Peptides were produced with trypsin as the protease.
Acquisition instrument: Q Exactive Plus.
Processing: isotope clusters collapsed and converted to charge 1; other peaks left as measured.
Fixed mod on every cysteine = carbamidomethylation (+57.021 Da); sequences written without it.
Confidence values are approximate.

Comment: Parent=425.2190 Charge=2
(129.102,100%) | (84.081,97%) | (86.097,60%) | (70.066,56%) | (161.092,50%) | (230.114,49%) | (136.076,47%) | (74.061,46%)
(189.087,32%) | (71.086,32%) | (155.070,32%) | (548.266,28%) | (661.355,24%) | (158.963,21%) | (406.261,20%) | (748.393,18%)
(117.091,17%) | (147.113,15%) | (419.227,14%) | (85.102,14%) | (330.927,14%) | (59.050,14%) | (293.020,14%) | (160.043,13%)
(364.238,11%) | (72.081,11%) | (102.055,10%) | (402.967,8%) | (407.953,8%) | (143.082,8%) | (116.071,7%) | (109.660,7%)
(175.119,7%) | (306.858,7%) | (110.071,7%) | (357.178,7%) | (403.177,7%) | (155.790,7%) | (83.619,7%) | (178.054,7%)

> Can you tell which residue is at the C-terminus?
Lysine, i.e. K.

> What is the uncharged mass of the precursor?
By the relation M = (m/z − 1.00728) × 2, M is 848.423 Da.

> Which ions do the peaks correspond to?
y1 +K 147.113
y4 +NAS 419.227
y5 +E 548.266
y6 +I 661.355
y7 +S 748.393
b2 +TS 189.087
y1-H2O 129.102
a1 74.061
a2 161.092
internal IEN 357.178
K-NH3 immonium 84.081
L/I immonium 86.097
E immonium 102.055

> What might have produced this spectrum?
1) TSIENASK	very high

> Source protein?
Ribosomal RNA large subunit methyltransferase F (rlmF, A5FHX5), residues 145 to 152.

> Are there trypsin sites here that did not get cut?
Zero.